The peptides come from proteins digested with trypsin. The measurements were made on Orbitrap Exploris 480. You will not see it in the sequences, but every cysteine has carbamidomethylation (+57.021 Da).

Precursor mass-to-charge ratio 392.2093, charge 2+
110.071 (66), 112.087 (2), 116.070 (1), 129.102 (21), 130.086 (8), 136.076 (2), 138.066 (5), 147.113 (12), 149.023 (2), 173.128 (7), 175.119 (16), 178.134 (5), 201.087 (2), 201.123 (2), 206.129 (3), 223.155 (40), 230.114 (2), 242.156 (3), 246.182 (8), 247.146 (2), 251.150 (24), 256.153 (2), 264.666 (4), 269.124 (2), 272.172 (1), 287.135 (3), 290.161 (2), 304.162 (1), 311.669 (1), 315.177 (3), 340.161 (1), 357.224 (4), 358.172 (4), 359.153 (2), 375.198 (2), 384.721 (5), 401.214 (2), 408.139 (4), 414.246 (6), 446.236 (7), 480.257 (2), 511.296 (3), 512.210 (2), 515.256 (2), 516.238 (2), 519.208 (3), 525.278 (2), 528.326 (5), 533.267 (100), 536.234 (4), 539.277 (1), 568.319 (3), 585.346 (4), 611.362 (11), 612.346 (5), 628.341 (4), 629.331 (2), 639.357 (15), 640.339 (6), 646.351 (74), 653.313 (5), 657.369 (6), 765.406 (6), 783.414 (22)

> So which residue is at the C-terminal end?
Arginine, i.e. R.

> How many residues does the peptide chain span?
Residues: 7.

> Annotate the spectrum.
175.119 = y1, 304.162 = y2, 375.198 = y3, 446.236 = y4, 533.267 = y5, 646.351 = y6, 251.150 = b2, 480.257 = b5, 287.135 = y2-NH3, 358.172 = y3-NH3, 515.256 = y5-H2O, 516.238 = y5-NH3, 628.341 = y6-H2O, 629.331 = y6-NH3, 223.155 = a2, 783.414 = prec, 173.128 = internal LS-CO, 201.087 = internal AE, 201.123 = internal LS, 230.114 = internal SAA, 110.071 = immonium H, 112.087 = immonium R-NH3

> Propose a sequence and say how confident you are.
1) HLSAAER, 99%

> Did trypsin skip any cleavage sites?
No site was missed.

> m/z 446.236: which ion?
m/z: 446.236 | Ion: y4 | Description: the last 4 residues (AAER), charge 1+

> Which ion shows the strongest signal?
m/z 533.267 represents y5, namely the last 5 residues (SAAER), charge 1+.